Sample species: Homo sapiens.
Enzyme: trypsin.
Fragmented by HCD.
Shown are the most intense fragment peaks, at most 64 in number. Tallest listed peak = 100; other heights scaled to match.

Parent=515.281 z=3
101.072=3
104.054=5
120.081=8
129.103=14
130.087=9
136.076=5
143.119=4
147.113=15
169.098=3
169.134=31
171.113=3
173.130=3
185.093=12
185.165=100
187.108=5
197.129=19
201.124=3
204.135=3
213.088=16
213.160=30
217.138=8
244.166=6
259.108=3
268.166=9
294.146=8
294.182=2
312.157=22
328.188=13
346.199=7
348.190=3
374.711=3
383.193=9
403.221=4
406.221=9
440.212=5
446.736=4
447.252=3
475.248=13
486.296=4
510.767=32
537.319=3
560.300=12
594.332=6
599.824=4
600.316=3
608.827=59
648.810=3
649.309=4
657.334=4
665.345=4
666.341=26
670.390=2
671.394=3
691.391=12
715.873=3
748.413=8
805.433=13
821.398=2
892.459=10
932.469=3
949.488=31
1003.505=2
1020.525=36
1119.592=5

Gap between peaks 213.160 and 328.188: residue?
Gap of 115.028 observed, consistent with residue mass 115.027 for aspartate (D).

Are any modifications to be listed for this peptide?
Negative.

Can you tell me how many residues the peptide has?
It contains 16 residues.

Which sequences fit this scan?
1. LVDPVAGSGGPGSRFK (prob. 99%)

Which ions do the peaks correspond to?
y1	147.11
y2	294.18
y4	537.32
y5	594.33
y6	691.39
y6^2	346.20
y7	748.41
y7^2	374.71
y8	805.43
y8^2	403.22
y9	892.46
y9^2	446.74
y10	949.49
y10^2	475.25
y11	1020.53
y11^2	510.77
y12	1119.59
y12^2	560.30
y13^2	608.83
y13^3	406.22
y14^2	666.34
y15^2	715.87
b2	213.16
b3	328.19
y1-H2O	129.10
y1-NH3	130.09
y11-NH3	1003.51
y13-H2O^2	599.82
y13-NH3^2	600.32
y14-H2O^2	657.33
a2	185.17
internal VA-CO	143.12
internal PV-CO	169.13
internal VA	171.11
internal DP-CO	185.09
internal PV	197.13
internal DP	213.09
internal PVA	268.17
internal VDP	312.16
internal DPVA	383.19
imm F	120.08